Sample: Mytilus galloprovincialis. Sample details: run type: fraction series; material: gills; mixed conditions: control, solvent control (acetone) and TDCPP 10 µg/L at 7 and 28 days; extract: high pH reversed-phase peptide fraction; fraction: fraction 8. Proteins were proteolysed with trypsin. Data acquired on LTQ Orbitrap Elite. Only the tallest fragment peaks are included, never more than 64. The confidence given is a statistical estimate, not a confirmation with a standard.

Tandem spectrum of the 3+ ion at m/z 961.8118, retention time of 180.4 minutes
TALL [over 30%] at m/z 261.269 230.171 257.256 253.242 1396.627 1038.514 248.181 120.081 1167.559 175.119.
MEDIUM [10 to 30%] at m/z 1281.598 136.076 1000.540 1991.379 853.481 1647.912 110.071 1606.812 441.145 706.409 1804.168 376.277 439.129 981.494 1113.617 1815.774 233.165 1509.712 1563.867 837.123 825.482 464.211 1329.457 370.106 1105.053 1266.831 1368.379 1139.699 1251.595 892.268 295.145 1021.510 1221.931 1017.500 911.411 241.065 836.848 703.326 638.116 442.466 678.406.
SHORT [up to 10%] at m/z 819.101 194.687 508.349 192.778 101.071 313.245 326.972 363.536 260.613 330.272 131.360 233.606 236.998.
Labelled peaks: y1 +R at 175.12 | y4 +SSD at 464.21 | y9 at 981.49 | y10 +G at 1038.51 | y11 +E at 1167.56 | y12 +N at 1281.60 | y13 +D at 1396.63 | y14 +L at 1509.71 | b4 at 706.41 | b5 +F at 853.48 | b6 +F at 1000.54 | b7 +L at 1113.62 | a4 at 678.41 | a5 at 825.48 | imm Q at 101.07 | imm F at 120.08 | imm Y at 136.08 | whole tag at 230.17
Suggested sequence: YGQK[TMT6plex]FFLC[Carbamidomethyl]TLDNEGGSLFLSSDR (confidence 0.99)
Chemical formula: C126[13C]4H196N31[15N]O40S | Precursor mass error: +0.8 ppm | Explained intensity: 39% | Bond coverage: 12 of 22 | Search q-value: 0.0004 | Precursor neutral mass: 2882.414 Da